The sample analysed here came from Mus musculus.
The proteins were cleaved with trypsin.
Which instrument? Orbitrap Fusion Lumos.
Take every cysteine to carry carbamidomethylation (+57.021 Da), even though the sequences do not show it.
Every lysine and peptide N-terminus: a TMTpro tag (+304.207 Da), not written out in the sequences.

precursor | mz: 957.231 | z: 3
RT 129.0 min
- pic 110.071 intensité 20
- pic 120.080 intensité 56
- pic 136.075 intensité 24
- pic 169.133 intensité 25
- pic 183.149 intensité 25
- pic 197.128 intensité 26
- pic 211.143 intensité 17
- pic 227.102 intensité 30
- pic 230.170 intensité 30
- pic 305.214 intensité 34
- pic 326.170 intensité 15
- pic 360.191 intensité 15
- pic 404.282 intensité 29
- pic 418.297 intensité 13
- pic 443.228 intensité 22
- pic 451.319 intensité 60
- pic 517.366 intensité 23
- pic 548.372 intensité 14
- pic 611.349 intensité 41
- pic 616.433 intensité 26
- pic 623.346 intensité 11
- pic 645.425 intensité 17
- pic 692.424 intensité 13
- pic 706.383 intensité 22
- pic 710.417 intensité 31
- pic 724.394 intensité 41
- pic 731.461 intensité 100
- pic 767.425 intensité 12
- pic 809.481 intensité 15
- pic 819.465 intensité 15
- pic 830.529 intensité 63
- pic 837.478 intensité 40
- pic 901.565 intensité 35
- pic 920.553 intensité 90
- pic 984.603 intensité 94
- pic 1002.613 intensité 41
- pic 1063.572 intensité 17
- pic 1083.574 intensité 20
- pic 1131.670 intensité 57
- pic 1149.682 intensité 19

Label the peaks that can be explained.
imm F: 120.080
imm Y: 136.075
int(PV-CO): 169.133
int(IP-CO): 183.149
int(PV): 197.128
int(IP): 211.143
tag ion: 305.214
int(PVY): 360.191
b1+: 404.282
y1+: 451.319
b2+: 517.366
y2+: 611.349
b3+: 616.433
y3+: 710.417
b4+: 731.461
b5+: 830.529
b6+: 901.565
y5+: 920.553
b7-H2O+: 984.603
b7+: 1002.613
b8-H2O+: 1131.670
b8+: 1149.682

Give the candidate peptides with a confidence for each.
- VLVDVATFPVYTVGAIPIVCK	very high, 99%